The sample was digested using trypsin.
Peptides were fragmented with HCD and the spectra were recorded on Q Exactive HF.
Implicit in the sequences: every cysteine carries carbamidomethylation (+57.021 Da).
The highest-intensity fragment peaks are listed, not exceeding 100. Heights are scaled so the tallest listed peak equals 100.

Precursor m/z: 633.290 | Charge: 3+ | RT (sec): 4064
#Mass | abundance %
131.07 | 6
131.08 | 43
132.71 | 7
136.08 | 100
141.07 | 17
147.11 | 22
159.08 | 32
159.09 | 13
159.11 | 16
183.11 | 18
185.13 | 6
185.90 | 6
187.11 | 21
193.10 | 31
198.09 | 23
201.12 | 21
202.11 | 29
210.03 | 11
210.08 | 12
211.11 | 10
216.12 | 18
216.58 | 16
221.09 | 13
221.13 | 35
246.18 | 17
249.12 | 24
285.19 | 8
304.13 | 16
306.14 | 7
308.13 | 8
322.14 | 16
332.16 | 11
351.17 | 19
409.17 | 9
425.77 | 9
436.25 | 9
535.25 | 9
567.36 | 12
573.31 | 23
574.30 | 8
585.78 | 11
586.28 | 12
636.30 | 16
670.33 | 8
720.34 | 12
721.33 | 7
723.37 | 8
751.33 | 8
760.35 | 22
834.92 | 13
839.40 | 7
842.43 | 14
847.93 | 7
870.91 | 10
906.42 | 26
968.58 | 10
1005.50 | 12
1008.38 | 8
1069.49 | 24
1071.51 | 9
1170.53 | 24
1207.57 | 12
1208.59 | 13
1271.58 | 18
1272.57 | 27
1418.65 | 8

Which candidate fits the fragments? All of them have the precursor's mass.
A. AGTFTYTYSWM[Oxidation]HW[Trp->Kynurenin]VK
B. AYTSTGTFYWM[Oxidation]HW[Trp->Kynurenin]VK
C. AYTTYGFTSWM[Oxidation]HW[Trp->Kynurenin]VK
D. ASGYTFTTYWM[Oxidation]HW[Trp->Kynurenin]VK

D. Matched ions (b and y): 6 for A, 8 for B, 6 for C and 14 for D.

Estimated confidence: 0.90
Peak labels: a2 (131.08) | imm. Y (136.08) | b2-H2O (141.07) | y1 (147.11) | b2 (159.08) | imm. W (159.09) | internal GY-CO (193.10) | b3-H2O (198.09) | internal GY (221.09) | internal TF-CO (221.13) | y2 (246.18) | internal TF (249.12) | internal GYT-H2O (304.13) | internal GYT (322.14) | internal SGYT (409.17) | y3 (436.25) | y7++ (535.25) | y4 (573.31) | y9++ (636.30) | y5 (720.34) | y11++ (760.35) | y6-CH4SO (842.43) | y6 (906.42) | y7-CH4SO (1005.50) | y7 (1069.49) | y8 (1170.53) | y9 (1271.58) | y9 13C (1272.57) | y10 (1418.65)